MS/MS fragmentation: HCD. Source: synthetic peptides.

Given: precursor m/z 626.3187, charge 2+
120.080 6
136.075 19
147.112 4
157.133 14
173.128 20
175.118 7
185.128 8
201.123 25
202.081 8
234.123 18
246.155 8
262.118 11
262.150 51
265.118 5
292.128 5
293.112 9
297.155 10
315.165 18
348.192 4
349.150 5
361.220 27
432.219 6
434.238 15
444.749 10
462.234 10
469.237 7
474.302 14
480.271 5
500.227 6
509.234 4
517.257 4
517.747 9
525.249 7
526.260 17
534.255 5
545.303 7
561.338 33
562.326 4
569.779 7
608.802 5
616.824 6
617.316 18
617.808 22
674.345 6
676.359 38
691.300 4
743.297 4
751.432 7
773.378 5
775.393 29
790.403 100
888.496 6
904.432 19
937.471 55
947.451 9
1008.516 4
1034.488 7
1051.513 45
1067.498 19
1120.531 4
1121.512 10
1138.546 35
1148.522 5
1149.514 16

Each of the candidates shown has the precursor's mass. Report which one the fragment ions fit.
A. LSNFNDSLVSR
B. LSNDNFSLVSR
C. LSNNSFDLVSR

A - LSNFNDSLVSR.

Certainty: 0.99
Annotation: {"790.403": "y7", "937.471": "y8", "262.150": "y2", "1051.513": "y9", "676.359": "y6", "1138.546": "y10", "561.338": "y5", "361.220": "y3", "201.123": "b2", "617.808": "precursor-NH3²⁺", "173.128": "a2", "315.165": "b3", "234.123": "internal NF-CO", "617.316": "precursor-H2O²⁺", "526.260": "y9²⁺", "434.238": "a4", "474.302": "y4", "262.118": "internal NF", "1121.512": "y10-NH3", "462.234": "b4", "297.155": "b3-H2O", "517.747": "y9-NH3²⁺", "202.081": "internal SN", "469.237": "y8²⁺", "569.779": "y10²⁺", "1034.488": "y9-NH3", "175.118": "y1", "120.080": "imm F", "773.378": "y7-NH3", "349.150": "internal SNF", "1120.531": "y10-H2O", "691.300": "b6", "517.257": "y9-H2O²⁺"}
Probable co-eluting peptide: ALYETELADAR [z=2] - b2 185.128, y2 246.155, b3 348.192, y4 432.219, y5 545.303, y6 674.345, y7 775.393, y8 904.432, y9 1067.498